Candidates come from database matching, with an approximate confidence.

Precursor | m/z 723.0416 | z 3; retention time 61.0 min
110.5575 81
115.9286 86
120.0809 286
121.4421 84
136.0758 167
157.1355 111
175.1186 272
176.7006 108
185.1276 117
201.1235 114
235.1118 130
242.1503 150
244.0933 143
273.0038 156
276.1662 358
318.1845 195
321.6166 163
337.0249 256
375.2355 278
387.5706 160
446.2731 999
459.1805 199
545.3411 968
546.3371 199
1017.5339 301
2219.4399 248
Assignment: GFIQVYVDQVDEDIVAVTR via the M+1 peak (confidence 90%)
Modifications: none; Backbone bonds with an ion: 7 of 18; Protein match: Glycogen debranching enzyme (AGL, P35573); Neutral mass: 2166.103 Da (M+1 peak); Order not shown by the fragments: G1-I3, Q4-V10, D11-I14
Identified fragments: 120.0809 is Imm-F; 136.0758 is Imm-Y; 175.1186 is y1; 201.1235 is VT internal; 242.1503 is IQ internal; 244.0933 is DQ internal; 276.1662 is y2; 318.1845 is b3; 375.2355 is y3; 446.2731 is y4; 545.3411 is y5; 1017.5339 is y9

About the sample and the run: Sample origin: Homo sapiens. Proteolysis was carried out with trypsin. Method used for fragmentation: HCD.